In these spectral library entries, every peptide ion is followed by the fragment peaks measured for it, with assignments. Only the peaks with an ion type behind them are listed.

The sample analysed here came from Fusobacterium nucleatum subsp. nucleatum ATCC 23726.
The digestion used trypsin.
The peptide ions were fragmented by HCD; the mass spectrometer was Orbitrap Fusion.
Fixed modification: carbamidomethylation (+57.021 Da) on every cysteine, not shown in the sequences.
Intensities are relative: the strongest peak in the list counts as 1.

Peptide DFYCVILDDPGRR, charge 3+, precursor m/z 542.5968
m_z:136.08, intensity:0.66, annotation:imm. Y;
m_z:175.12, intensity:0.33, annotation:y1;
m_z:185.17, intensity:0.14, annotation:VI-28 internal;
m_z:213.16, intensity:0.08, annotation:VI internal;
m_z:231.06, intensity:0.09, annotation:DD internal;
m_z:232.11, intensity:0.23, annotation:CV-28 internal;
m_z:234.64, intensity:0.06, annotation:y4-17(2+);
m_z:235.11, intensity:1.00, annotation:a2;
m_z:243.15, intensity:1.00, annotation:y4(2+);
m_z:260.11, intensity:0.20, annotation:CV internal;
m_z:263.10, intensity:0.18, annotation:b2;
m_z:300.67, intensity:0.08, annotation:y5(2+);
m_z:311.18, intensity:0.09, annotation:PGR internal;
m_z:324.10, intensity:0.23, annotation:YC internal;
m_z:373.19, intensity:0.13, annotation:CVI internal;
m_z:414.72, intensity:0.06, annotation:y7(2+);
m_z:423.17, intensity:0.18, annotation:YCV internal;
m_z:457.23, intensity:0.05, annotation:ILDD internal;
m_z:467.29, intensity:0.07, annotation:y4-18;
m_z:468.27, intensity:0.24, annotation:y4-17;
m_z:471.26, intensity:0.14, annotation:y8(2+);
m_z:485.30, intensity:0.85, annotation:y4;
m_z:520.80, intensity:0.16, annotation:y9(2+);
m_z:600.32, intensity:0.09, annotation:y5;
m_z:600.81, intensity:0.22, annotation:y10(2+);
m_z:682.35, intensity:0.17, annotation:y11(2+);
m_z:698.32, intensity:0.05, annotation:y6-17;
m_z:811.41, intensity:0.07, annotation:y7-17
Estimated probability: 0.99

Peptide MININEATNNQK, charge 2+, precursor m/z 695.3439
m_z:129.10, intensity:0.16, annotation:y1-18;
m_z:130.09, intensity:0.06, annotation:y1-17;
m_z:147.11, intensity:0.11, annotation:y1;
m_z:200.14, intensity:0.28, annotation:IN-28 internal;
m_z:216.10, intensity:0.04, annotation:TN internal;
m_z:217.14, intensity:1.00, annotation:a2;
m_z:228.13, intensity:0.22, annotation:IN internal;
m_z:244.09, intensity:0.07, annotation:NE internal;
m_z:245.13, intensity:0.32, annotation:b2;
m_z:257.16, intensity:0.04, annotation:y2-18;
m_z:258.15, intensity:0.10, annotation:y2-17;
m_z:275.17, intensity:0.05, annotation:y2;
m_z:315.13, intensity:0.06, annotation:NEA internal;
m_z:341.22, intensity:0.03, annotation:INI internal;
m_z:359.18, intensity:0.46, annotation:b3;
m_z:372.19, intensity:0.07, annotation:y3-17;
m_z:389.22, intensity:0.17, annotation:y3;
m_z:486.23, intensity:0.06, annotation:y4-17;
m_z:503.26, intensity:0.09, annotation:y4;
m_z:587.28, intensity:0.05, annotation:y5-17;
m_z:604.31, intensity:0.18, annotation:y5;
m_z:658.32, intensity:0.04, annotation:y6-17;
m_z:675.34, intensity:0.18, annotation:y6;
m_z:786.38, intensity:0.04, annotation:b7;
m_z:804.39, intensity:0.10, annotation:y7;
m_z:901.40, intensity:0.09, annotation:y8-17;
m_z:918.43, intensity:0.26, annotation:y8;
m_z:1031.51, intensity:0.07, annotation:y9;
m_z:1128.53, intensity:0.04, annotation:y10-17;
m_z:1145.55, intensity:0.10, annotation:y10
Estimated probability: 0.99

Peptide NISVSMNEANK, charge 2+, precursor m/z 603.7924
m_z:129.10, intensity:0.19, annotation:y1-18;
m_z:130.09, intensity:0.07, annotation:y1-17;
m_z:147.11, intensity:0.14, annotation:y1;
m_z:200.14, intensity:1.00, annotation:a2;
m_z:211.11, intensity:0.05, annotation:b2-17;
m_z:216.10, intensity:0.04, annotation:NE-28 internal;
m_z:228.13, intensity:0.22, annotation:b2;
m_z:244.09, intensity:0.08, annotation:NE internal;
m_z:244.13, intensity:0.04, annotation:y2-17;
m_z:256.13, intensity:0.05, annotation:SVS-18 internal;
m_z:261.16, intensity:0.11, annotation:y2;
m_z:274.14, intensity:0.03, annotation:SVS internal;
m_z:297.16, intensity:0.17, annotation:b3-18;
m_z:298.14, intensity:0.07, annotation:b3-17;
m_z:315.13, intensity:0.05, annotation:NEA internal;
m_z:315.17, intensity:0.07, annotation:b3;
m_z:332.19, intensity:0.12, annotation:y3;
m_z:333.12, intensity:0.04, annotation:SMN internal;
m_z:443.23, intensity:0.03, annotation:y4-18;
m_z:461.24, intensity:0.07, annotation:y4;
m_z:462.17, intensity:0.05, annotation:SMNE internal;
m_z:575.28, intensity:0.09, annotation:y5;
m_z:706.32, intensity:0.05, annotation:y6;
m_z:793.35, intensity:0.22, annotation:y7;
m_z:892.42, intensity:0.08, annotation:y8;
m_z:979.45, intensity:0.29, annotation:y9
Estimated probability: 0.99